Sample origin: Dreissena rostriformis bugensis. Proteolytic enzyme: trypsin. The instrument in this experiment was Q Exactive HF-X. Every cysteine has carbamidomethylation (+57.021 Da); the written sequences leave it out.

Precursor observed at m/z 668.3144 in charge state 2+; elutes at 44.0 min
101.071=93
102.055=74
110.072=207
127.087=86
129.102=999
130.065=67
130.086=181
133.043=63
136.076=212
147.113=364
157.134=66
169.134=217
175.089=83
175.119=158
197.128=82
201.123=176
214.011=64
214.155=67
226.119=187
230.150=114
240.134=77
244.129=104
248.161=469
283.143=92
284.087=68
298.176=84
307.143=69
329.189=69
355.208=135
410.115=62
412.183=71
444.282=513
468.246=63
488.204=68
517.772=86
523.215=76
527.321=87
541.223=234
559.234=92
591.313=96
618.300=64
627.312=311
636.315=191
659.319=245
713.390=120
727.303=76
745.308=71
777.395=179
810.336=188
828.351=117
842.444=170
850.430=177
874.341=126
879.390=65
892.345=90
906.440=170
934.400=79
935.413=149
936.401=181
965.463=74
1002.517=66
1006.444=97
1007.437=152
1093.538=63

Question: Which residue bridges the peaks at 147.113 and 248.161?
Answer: They sit 101.048 apart, and that matches threonine (T) (residue mass 101.048).

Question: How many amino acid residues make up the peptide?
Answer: A total of 11 residues.

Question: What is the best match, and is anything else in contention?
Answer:
1. EGDKEWM(+15.99)PVTK, 0.99

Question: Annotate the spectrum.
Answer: a(1)+ (102.055) | y(1)-H2O+ (129.102) | y(1)-NH3+ (130.086) | y(1)+ (147.113) | y(2)-H2O+ (230.150) | y(2)+ (248.161) | b(3)-H2O+ (284.087) | internal-PVT (298.176) | b(4)-H2O+ (412.183) | y(4)+ (444.282) | y(8)++ (517.772) | y(5)-CH4SO+ (527.321) | b(5)-H2O+ (541.223) | b(5)+ (559.234) | y(5)+ (591.313) | precursor-CH4SO++ (636.315) | precursor-H2O++ (659.319) | b(6)-H2O+ (727.303) | b(6)+ (745.308) | y(6)+ (777.395) | b(7)-CH4SO+ (828.351) | y(7)-CH4SO+ (842.444) | b(7)-H2O+ (874.341) | b(7)+ (892.345) | y(7)+ (906.440)